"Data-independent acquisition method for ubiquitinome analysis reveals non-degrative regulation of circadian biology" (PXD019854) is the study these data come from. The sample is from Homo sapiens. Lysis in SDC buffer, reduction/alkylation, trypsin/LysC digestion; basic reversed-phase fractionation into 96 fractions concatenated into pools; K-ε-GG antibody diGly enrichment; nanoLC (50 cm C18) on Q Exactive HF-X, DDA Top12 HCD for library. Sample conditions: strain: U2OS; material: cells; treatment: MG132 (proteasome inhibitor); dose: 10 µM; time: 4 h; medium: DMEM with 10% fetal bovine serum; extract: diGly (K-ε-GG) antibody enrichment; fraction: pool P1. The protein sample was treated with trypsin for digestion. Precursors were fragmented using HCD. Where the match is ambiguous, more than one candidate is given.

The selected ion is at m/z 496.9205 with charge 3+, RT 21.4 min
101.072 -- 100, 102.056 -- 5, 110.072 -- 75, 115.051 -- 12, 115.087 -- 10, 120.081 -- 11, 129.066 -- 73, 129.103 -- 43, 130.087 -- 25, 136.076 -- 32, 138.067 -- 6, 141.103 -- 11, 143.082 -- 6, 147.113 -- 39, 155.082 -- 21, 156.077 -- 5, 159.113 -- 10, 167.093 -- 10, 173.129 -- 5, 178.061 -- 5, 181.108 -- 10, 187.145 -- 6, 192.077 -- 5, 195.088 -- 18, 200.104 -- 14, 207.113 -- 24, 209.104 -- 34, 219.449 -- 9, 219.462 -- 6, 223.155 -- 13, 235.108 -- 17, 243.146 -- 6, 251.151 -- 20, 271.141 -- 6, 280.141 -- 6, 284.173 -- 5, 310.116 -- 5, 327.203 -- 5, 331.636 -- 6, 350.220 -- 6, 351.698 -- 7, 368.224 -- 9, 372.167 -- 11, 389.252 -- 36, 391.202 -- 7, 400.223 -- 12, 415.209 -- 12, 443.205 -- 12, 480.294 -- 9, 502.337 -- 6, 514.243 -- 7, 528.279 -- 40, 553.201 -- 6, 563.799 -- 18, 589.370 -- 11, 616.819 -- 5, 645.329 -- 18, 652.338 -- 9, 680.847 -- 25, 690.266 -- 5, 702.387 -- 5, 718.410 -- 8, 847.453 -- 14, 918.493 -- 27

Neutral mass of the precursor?
1487.740 Da, the result of (m/z minus 1.00728) times 3.

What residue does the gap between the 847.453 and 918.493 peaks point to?
Gap of 71.040 observed, consistent with residue mass 71.037 for alanine (A).

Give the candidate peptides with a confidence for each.
GAAYAHAEESIK[+114.0429]K
P(correct): 99%

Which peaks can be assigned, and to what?
101.072	a(2)
102.056	imm. E
110.072	imm. H
115.087	internal AA-CO
129.066	b(2)
129.103	y(1)-H2O
130.087	y(1)-NH3
136.076	imm. Y
143.082	internal AA
147.113	y(1)
181.108	internal AH-CO
200.104	b(3)
207.113	internal AY-CO
209.104	internal AH
235.108	internal AY
280.141	internal AHA
372.167	internal YAH
389.252	y(2)
443.205	internal AYAH
502.337	y(3)
528.279	y(8)++
563.799	y(9)++
589.370	y(4)
645.329	y(10)++
680.847	y(11)++
718.410	y(5)
847.453	y(6)
918.493	y(7)

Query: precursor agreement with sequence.
Since the calculated m/z is 496.9196, the error works out to +1.9 ppm.

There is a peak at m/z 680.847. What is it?
m/z 680.847 is identified as y(11)++, representing the last 11 residues (AYAHAEESIKK), charge 2+.